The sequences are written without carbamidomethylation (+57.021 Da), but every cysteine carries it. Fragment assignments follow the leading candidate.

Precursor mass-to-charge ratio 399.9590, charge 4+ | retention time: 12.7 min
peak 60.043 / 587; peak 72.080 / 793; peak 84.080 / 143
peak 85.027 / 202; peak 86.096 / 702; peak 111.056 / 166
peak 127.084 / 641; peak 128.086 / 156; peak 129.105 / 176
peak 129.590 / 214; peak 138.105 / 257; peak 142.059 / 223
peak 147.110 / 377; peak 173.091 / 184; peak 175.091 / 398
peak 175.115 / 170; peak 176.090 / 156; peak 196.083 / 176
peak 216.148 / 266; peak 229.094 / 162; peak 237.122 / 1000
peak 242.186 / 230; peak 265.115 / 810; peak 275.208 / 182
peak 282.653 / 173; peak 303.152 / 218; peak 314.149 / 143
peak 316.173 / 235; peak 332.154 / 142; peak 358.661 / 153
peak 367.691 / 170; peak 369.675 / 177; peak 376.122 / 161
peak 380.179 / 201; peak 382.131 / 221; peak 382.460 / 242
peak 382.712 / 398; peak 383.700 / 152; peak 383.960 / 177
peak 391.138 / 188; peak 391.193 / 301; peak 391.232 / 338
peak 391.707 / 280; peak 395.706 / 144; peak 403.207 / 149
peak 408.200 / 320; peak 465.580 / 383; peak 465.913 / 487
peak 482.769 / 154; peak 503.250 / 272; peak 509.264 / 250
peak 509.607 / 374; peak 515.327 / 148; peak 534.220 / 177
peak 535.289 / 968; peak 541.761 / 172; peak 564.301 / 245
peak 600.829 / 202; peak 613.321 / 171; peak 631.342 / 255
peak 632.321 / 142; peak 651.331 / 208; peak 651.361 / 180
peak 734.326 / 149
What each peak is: 60.043 is Imm-S; 72.080 is Imm-V; 84.080 is Imm-K-17; 86.096 is Imm-L/I; 138.105 is y2(2+); 175.091 is a2; 275.208 is y2; 282.653 is y5(2+); 316.173 is b9(3+); 382.712 is y7(2+); 395.706 is precursor-17(4+); 403.207 is b12(3+); 408.200 is b8-18(2+); 465.580 is y13(3+); 465.913 is y13(3+) 13C; 482.769 is y9(2+); 509.264 is y14(3+); 534.220 is b5; 564.301 is y5; 600.829 is y11(2+); 651.331 is y6; 734.326 is b7
Sequences that fit:
1. AMGHHVTVISSSDKK | 99%
Chemical formula: C67H113N21O22S
Monoisotopic mass: 1595.8090 Da
Bond coverage: 11 of 14
Measured neutral mass: 1595.807 Da

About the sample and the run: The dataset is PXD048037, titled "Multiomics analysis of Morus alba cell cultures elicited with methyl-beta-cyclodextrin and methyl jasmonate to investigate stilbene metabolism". This sample is of Morus alba origin. Sample details: material: suspension culture cells; extract: total protein, phenol extraction, tryptic digest. Protease for the digest: trypsin. The instrument was 6550 iFunnel Q-TOF LC/MS, and the fragmentation method was CID.